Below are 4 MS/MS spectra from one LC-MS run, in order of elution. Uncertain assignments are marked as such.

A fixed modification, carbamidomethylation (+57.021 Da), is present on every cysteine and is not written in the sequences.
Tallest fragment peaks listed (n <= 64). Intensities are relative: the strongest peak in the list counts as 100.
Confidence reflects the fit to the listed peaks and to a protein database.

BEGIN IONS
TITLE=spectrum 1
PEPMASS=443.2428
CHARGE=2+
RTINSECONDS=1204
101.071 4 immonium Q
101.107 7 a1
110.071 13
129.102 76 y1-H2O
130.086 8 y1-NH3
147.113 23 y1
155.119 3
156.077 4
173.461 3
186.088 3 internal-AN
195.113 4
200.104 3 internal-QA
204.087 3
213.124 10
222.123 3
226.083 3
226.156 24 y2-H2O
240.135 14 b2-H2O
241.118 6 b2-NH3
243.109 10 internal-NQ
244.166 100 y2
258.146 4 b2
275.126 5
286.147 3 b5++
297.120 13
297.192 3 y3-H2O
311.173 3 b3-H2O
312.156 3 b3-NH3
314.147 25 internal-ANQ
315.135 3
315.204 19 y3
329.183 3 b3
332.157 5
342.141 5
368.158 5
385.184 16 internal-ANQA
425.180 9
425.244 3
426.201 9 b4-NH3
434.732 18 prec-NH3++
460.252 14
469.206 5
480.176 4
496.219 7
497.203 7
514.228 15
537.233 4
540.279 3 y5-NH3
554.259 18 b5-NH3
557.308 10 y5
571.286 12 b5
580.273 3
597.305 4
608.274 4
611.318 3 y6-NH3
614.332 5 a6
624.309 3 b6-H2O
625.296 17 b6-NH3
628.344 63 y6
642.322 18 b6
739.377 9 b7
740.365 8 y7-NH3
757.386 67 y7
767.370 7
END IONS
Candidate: KEANQAPK
How sure: firm, 99%
Modifications: none
Elemental formula: C37H64N12O13
Bonds covered: 6 of 7
From protein: Leucine-rich repeat-containing protein 59 (LRRC59, Q96AG4)
Residues: 219-226

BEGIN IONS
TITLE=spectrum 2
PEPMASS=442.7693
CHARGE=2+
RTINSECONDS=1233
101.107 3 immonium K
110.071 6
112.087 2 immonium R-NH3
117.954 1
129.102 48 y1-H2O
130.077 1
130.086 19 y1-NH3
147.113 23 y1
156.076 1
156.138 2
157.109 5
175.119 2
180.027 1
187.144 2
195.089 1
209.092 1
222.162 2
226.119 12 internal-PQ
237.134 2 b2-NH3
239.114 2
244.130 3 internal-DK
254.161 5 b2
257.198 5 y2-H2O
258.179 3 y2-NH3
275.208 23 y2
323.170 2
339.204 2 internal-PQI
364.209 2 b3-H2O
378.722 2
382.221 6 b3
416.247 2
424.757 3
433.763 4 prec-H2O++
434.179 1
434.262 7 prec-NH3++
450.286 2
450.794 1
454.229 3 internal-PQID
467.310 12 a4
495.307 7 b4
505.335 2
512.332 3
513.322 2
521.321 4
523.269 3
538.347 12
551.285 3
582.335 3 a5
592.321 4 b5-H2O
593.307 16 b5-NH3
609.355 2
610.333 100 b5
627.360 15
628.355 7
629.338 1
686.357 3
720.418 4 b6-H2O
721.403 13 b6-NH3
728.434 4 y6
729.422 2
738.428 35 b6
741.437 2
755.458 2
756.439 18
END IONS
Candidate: RPQIDKK
How sure: firm, 99%
Modifications: none
Elemental formula: C38H69N13O11
Bonds covered: 6 of 6
From protein: Thioredoxin-related transmembrane protein 2 (TMX2, Q9Y320)
Residues: 232-238

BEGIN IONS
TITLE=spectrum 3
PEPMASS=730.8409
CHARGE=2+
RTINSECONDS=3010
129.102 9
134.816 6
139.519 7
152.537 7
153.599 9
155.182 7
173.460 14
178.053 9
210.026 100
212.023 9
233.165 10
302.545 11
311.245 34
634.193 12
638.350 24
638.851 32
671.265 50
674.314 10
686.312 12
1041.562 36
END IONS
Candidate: unassigned

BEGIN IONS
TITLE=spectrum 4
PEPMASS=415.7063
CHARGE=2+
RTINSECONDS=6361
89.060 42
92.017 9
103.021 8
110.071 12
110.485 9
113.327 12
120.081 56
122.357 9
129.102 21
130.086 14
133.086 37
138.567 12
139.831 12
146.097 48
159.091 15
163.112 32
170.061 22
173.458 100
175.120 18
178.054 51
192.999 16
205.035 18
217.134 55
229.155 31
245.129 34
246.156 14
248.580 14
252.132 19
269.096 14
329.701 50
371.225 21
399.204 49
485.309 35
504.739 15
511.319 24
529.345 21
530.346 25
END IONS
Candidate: not identified

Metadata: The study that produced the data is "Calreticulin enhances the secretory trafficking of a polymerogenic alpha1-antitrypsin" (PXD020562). organism=Homo sapiens. Sample conditions: strain: Huh7.5; material: hepatoma cells; treatment: transfected with eYFP-ATZ; extract: GFP-Trap pull-down of eYFP-ATZ. Digest: trypsin. Fragmented using HCD.